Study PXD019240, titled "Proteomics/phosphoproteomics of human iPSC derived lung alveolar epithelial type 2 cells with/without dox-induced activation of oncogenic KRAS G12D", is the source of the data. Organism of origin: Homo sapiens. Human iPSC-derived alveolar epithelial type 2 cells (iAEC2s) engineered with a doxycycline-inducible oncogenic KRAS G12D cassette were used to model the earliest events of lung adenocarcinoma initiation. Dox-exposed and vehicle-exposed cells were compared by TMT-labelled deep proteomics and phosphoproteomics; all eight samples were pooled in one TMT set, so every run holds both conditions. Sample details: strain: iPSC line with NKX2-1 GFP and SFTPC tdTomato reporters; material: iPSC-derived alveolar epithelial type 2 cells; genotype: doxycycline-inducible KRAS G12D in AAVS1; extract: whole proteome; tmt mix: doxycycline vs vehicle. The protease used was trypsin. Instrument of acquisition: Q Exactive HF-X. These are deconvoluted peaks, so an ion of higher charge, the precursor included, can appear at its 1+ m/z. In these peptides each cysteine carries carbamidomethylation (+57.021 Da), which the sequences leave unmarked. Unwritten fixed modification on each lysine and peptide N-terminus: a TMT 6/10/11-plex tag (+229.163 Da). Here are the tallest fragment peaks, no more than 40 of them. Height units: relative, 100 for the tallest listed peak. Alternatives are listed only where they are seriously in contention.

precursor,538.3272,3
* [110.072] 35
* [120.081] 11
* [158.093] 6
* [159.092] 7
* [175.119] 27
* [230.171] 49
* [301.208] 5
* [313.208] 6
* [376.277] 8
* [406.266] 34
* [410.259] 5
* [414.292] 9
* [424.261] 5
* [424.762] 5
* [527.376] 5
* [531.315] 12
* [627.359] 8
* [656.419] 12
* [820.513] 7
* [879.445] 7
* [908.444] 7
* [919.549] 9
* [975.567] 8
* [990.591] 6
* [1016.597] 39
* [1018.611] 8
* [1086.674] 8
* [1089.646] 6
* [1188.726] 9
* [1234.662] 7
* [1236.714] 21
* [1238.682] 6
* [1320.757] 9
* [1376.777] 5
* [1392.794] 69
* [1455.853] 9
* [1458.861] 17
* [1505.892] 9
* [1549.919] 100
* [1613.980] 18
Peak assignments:
ion	m/z
imm(F)	120.081
intact tag	230.171
y1+	376.277
b3++	424.261
b3++ M+1	424.762
Ranking:
* KMEAAFTK 0.90
Modifications: only the fixed ones; Formula: C65[13C]12H128N13[15N]3O18S; Monoisotopic mass: 1611.9627 Da; Mass error: -1.8 ppm; Bonds covered: 2 of 7; From protein: Calmodulin-regulated spectrin-associated protein 2 (CAMSAP2, Q08AD1); Measured neutral mass: 1611.960 Da; Order not fixed by the main ion series: K1-E3, A4-T7